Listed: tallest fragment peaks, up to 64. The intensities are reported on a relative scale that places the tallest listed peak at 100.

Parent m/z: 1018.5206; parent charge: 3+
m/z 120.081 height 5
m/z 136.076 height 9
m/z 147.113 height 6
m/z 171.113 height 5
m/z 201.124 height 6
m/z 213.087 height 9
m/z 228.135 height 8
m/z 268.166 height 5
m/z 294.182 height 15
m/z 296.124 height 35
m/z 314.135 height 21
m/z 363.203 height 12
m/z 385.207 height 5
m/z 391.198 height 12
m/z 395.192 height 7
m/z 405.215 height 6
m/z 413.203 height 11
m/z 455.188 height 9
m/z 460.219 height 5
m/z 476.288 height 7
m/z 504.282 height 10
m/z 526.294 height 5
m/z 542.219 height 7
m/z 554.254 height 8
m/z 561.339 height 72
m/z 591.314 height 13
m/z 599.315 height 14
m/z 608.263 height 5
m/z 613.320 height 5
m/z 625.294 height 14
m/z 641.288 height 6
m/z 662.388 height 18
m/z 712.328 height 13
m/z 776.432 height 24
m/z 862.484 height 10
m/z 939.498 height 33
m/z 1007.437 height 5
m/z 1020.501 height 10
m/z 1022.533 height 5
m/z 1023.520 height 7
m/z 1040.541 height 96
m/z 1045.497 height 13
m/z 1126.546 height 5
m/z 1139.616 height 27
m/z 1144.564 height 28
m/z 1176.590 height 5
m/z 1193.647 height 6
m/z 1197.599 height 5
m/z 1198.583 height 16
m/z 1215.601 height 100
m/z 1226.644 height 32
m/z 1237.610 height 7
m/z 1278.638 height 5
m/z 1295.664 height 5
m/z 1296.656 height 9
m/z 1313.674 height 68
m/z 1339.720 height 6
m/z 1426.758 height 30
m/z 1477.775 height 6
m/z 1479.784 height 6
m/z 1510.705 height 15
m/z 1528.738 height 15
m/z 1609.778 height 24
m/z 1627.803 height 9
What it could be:
1. AVGYISPQNDVAPDTVISSVTYNTPGLFK	99%
Elemental formula: C138H213N33O45 | Calculated mass: 3052.5393 Da | Error: +0.2 ppm | Cleavages seen: 20 of 28 | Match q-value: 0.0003 | Order not shown by the fragments: A1-V2, P7-D10, P13-T15, P25-L27
Peak identities: imm F = 120.081; imm Y = 136.076; y1 = 147.113; b2 = 171.113; int(IS) = 201.124; int(PD) = 213.087; b3 = 228.135; int(VAP) = 268.166; y2 = 294.182; int(PDT-H2O) = 296.124; int(PDT) = 314.135; a4 = 363.203; b4 = 391.198; int(PDTV) = 413.203; int(PQND) = 455.188; a5 = 476.288; b5 = 504.282; int(PQNDV) = 554.254; y5 = 561.339; b6 = 591.314; int(PDTVIS) = 613.320; int(PQNDVA) = 625.294; y6 = 662.388; y7 = 776.432; y8 = 939.498; y9-H2O = 1022.533; y9-NH3 = 1023.520; y9 = 1040.541; b10 = 1045.497; b11-H2O = 1126.546; y10 = 1139.616; b11 = 1144.564; b12-H2O = 1197.599; b12-NH3 = 1198.583; b12 = 1215.601; y11 = 1226.644; y12-H2O = 1295.664; y12-NH3 = 1296.656; y12 = 1313.674; y13 = 1426.758; b15 = 1528.738; b16-H2O = 1609.778; b16 = 1627.803

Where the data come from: Enzyme: trypsin. MS/MS acquired on Orbitrap Exploris 480.